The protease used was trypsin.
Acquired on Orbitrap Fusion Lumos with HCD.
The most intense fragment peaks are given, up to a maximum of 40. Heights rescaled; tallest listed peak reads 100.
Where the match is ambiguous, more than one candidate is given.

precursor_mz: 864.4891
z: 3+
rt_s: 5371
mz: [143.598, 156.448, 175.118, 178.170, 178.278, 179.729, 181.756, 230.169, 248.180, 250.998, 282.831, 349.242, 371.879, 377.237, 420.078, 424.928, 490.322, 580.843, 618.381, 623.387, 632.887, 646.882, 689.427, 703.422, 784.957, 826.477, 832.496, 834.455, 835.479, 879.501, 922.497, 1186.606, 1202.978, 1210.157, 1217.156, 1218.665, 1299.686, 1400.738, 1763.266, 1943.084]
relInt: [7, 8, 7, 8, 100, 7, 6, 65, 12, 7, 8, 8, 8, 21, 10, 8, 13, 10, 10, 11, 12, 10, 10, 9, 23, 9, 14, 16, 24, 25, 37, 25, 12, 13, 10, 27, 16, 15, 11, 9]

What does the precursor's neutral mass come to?
With 1.00728 as the proton mass, (m/z − 1.00728) × 3 = 2590.445 Da.

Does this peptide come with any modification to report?
Yes, a TMT 6/10/11-plex tag on the N-terminus and a TMT 6/10/11-plex tag on K6.

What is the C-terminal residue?
It is arginine (R).

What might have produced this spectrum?
1) [TMT6plex]-FIQTDK[TMT6plex]TIYTPSSTVLYR (0.99)

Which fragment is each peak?
y1+ at 175.12 | intact tag at 230.17 | a1+ at 349.24 | b1+ at 377.24 | b2+ at 490.32 | b3+ at 618.38 | b7++ at 646.88 | b8++ at 703.42 | b9++ at 784.96 | b10-H2O++ at 826.48 | b5+ at 834.46 | b10++ at 835.48 | y13++ at 879.50 | y8+ at 922.50 | y10+ at 1186.61 | y11+ at 1299.69 | y12+ at 1400.74